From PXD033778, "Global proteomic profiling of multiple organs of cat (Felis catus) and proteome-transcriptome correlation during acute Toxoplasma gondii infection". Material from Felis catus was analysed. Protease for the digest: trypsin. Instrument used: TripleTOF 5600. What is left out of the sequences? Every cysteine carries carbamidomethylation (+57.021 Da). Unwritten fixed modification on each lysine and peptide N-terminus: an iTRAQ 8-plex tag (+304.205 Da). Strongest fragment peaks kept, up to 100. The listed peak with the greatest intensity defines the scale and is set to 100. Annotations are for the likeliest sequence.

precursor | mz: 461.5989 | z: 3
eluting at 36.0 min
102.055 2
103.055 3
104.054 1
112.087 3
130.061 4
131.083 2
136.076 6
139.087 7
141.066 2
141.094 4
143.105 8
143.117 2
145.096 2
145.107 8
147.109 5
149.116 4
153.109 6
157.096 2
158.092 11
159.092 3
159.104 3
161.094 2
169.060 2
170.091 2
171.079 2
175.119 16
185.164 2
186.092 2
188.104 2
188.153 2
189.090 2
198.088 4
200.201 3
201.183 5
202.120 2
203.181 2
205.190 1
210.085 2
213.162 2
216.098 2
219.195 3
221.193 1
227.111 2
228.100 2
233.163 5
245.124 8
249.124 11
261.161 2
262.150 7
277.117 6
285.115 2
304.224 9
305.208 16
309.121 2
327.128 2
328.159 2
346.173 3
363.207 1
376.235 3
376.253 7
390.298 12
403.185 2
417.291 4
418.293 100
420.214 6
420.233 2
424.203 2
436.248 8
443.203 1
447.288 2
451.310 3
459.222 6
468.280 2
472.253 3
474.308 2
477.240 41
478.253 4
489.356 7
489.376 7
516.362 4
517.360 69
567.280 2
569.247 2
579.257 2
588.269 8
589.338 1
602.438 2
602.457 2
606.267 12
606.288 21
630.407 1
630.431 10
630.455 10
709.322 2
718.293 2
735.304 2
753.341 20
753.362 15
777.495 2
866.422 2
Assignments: 175.119 [y1 +R] | 262.150 [y2 +S] | 420.214 [y4 +GT] | 477.240 [y5 +G] | 606.288 [y6 +E] | 753.362 [y7 +F] | 866.422 [y8 +I] | 418.293 [b1 +L] | 517.360 [b2 +V] | 630.455 [b3 +I] | 158.092 [y1-NH3] | 245.124 [y2-NH3] | 346.173 [y3-NH3] | 588.269 [y6-H2O] | 390.298 [a1] | 489.376 [a2] | 602.457 [a3] | 198.088 [internal-GGT-H2O] | 216.098 [internal-GGT] | 249.124 [internal-FE-CO] | 277.117 [internal-FE] | 102.055 [imm(E)] | 112.087 [imm(R-NH3)]
Match: LVIFEGGTSR (0.99)
Modified residues: only the fixed ones
Elemental formula: C55[13C]7H103N16[15N]O18
Monoisotopic mass: 1381.7872 Da
Precursor error: -8.9 ppm
Matched intensity: 57%
Backbone bonds with an ion: 8 of 9
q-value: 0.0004
From protein: HP domain-containing protein (AVIL, A0ABI7X9F4)
Taxon: Felis catus